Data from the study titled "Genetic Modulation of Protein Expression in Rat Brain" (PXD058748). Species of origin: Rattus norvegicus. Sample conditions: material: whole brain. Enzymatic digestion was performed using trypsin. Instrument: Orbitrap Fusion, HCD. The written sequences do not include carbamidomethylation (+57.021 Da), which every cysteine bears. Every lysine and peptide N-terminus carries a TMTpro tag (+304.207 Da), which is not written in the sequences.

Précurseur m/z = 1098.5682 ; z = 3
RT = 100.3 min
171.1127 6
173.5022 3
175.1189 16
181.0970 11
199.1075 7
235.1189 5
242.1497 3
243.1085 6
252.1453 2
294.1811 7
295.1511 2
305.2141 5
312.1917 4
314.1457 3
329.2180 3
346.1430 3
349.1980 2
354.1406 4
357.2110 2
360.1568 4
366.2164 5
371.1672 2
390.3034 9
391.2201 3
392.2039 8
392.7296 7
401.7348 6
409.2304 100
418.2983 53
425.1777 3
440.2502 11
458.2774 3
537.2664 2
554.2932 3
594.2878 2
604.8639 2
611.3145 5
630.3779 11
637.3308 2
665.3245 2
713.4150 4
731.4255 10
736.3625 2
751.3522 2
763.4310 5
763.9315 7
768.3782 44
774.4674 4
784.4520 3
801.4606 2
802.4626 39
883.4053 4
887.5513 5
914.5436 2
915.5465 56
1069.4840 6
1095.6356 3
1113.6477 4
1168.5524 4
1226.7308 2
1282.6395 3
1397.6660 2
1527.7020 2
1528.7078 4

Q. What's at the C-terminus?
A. That is arginine (R).

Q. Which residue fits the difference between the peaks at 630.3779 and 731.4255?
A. It works out to 101.0476, which fits threonine (T) (residue mass 101.0477).

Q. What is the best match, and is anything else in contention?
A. LPDTALPTLQNGAAVMDLVWDPFDPHR
Match confidence: very high

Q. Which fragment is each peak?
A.
171.1127 → internal AV
175.1189 → y1
181.0970 → internal PT-18
199.1075 → internal PT
235.1189 → internal PH
242.1497 → internal LQ
243.1085 → internal QN
294.1811 → internal LPT-18
295.1511 → y2-17
305.2141 → cleaved tag
312.1917 → internal LPT
314.1457 → internal NGAA
346.1430 → internal VMD
360.1568 → internal MDL
371.1672 → internal QNGA
390.3034 → a1
391.2201 → y3-18
392.2039 → y3-17
409.2304 → y3
418.2983 → b1
440.2502 → internal PTLQ
554.2932 → internal PTLQN
611.3145 → internal PTLQNG
630.3779 → b3
713.4150 → b4-18
731.4255 → b4
751.3522 → y6-17
768.3782 → y6
774.4674 → a5
784.4520 → b5-18
802.4626 → b5
883.4053 → y7
887.5513 → a6
915.5465 → b6
1069.4840 → y8
1095.6356 → b8-18
1113.6477 → b8
1168.5524 → y9
1226.7308 → b9
1527.7020 → y12
1528.7078 → y12 M+1

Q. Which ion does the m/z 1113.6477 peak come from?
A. Peak m/z 1113.6477 -> b8: the first 8 residues (LPDTALPT), charge 1+.

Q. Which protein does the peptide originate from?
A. Coronin-7 (Coro7, O35828), residues 530 to 556 (shared; other genes: 1).